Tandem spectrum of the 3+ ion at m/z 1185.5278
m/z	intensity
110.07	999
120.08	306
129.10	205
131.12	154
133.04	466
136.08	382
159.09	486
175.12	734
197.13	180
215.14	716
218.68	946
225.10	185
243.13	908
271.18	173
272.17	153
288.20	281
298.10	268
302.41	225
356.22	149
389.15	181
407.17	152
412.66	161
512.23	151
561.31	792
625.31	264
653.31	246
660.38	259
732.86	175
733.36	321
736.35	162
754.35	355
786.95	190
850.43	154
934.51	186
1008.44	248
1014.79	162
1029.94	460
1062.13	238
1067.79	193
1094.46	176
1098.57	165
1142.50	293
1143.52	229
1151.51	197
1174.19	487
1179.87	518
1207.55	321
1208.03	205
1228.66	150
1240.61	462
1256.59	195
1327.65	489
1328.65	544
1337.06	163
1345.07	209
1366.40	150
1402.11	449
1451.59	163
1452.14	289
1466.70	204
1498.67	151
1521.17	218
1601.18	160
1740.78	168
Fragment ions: imm H at 110.07; b2+ at 243.13; y4+ at 561.31; y1+ at 175.12; a2+ at 215.14; y11+ M+1 at 1328.65; y11+ at 1327.65; imm W at 159.09; imm C(cam) at 133.04; y10+ at 1240.61; imm Y at 136.08; b6+ at 754.35; b9+ at 1142.50; y2+ at 288.20; int(C[+57.0215]H) at 298.10; a5+ at 625.31; y5+ at 660.38; b5+ at 653.31; int(HS) at 225.10; int(LC[+57.0215]D) at 389.15; y12++ at 732.86; y2-NH3+ at 271.18; b6-H2O+ at 736.35; int(LC[+57.0215]HT) at 512.23; b3+ at 356.22
Match: ELLC[+57.0215]HTLC[+57.0215]DILESAC[+57.0215]C[+57.0215]DHSGSYC[+57.0215]LVSWLR
Chance of being right: 90%
Elemental formula: C149H232N42O49S5; Error: +1.7 ppm; Intensity explained: 51%; Bond coverage: 12 of 28; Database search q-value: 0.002; Protein: Ubiquitin carboxyl-terminal hydrolase MINDY-3 (MINDY3, Q9H8M7); Residues: 84-112; Order taken from the database: E1-L2, C4-H5, L7-D9, I10-D17, G20-L24, S26-W27

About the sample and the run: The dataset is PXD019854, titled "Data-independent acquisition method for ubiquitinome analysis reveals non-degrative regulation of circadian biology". Source species: Homo sapiens. Recorded for this sample: strain: U2OS; material: cells; treatment: MG132 (proteasome inhibitor); dose: 10 µM; time: 4 h; medium: DMEM with 10% fetal bovine serum; extract: diGly (K-ε-GG) antibody enrichment; fraction: pool P1. Proteins were proteolysed with trypsin. Tandem mass spectra were obtained on Q Exactive by means of HCD fragmentation.